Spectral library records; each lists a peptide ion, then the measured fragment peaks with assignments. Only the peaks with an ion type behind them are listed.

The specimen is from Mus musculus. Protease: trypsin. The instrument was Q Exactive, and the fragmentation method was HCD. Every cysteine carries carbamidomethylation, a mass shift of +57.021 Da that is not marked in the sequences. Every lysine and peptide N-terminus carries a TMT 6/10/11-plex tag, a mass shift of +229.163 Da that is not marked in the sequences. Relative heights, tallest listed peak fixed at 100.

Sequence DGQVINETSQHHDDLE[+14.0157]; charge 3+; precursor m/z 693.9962
102.056 : 4 immonium E
110.072 : 21 immonium H
162.076 : 20 y1
216.099 : 2 int(SQ)
226.082 : 6 int(NE-H2O)
228.135 : 3 int(QV)
230.170 : 24 whole tag
244.093 : 6 int(NE)
247.131 : 2 int(HH-CO)
253.094 : 5 int(HD)
275.125 : 8 int(HH)
275.160 : 2 y2
345.197 : 7 b1
368.120 : 9 int(HDD)
402.220 : 9 b2
502.282 : 16 a3
505.181 : 6 int(HHDD)
530.277 : 100 b3
601.350 : 21 a4
629.346 : 67 b4
642.277 : 5 y5
742.431 : 14 b5
779.333 : 2 y6
856.477 : 4 b6
Estimated probability: 90%